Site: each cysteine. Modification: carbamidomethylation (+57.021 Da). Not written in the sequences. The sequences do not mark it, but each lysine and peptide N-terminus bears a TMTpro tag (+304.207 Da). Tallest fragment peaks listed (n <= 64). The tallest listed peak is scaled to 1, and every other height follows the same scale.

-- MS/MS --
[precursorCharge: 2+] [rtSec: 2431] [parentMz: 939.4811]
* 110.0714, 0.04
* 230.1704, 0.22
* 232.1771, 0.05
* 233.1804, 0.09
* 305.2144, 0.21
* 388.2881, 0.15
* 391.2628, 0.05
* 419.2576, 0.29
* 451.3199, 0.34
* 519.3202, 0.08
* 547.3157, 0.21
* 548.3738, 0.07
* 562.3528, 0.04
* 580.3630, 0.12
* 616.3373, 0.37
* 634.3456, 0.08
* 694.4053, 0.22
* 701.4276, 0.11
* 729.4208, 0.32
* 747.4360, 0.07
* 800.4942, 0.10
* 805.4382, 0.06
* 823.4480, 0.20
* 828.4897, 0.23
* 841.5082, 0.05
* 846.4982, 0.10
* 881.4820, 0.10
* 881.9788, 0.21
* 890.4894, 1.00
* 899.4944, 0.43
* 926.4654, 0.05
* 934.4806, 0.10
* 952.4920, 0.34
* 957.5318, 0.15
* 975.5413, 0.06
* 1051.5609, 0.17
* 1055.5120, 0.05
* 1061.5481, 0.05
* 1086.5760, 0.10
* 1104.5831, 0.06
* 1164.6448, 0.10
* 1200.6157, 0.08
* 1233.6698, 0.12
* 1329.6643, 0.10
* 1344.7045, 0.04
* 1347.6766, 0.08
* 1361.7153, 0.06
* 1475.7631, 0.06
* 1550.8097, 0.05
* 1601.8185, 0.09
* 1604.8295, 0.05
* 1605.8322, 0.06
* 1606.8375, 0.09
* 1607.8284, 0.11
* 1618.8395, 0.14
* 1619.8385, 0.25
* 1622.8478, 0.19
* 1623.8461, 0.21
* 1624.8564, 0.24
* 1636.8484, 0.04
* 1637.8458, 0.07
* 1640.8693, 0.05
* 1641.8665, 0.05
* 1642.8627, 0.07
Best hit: NQS(ph)LVEENEK
Confidence in the match: 99%
Theoretical neutral mass: 1876.9429 Da
Error: +2.5 ppm
Bond coverage: 9 of 9
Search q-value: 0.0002
Stretches of unproven order: none
Fragment ions: 451.3199: y1, 580.3630: y2, 694.4053: y3, 823.4480: y4, 952.4920: y5, 1051.5609: y6, 1164.6448: y7, 419.2576: b1, 547.3157: b2, 926.4654: b5, 1055.5120: b6, 562.3528: y2-H2O, 805.4382: y4-H2O, 934.4806: y5-H2O, 1233.6698: y8-H3PO4, 1361.7153: y9-H3PO4, 616.3373: b3-H3PO4, 729.4208: b4-H3PO4, 828.4897: b5-H3PO4, 957.5318: b6-H3PO4, 1086.5760: b7-H3PO4, 1200.6157: b8-H3PO4, 1329.6643: b9-H3PO4, 391.2628: a1, 519.3202: a2, 890.4894: prec-H3PO4^2, 305.2144: intact tag

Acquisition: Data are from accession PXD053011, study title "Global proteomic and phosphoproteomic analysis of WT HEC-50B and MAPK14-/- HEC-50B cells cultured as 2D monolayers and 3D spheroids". Organism of origin: Homo sapiens. Enzymatic digestion was performed using trypsin. The instrument was Orbitrap Exploris 480, and the fragmentation method was HCD.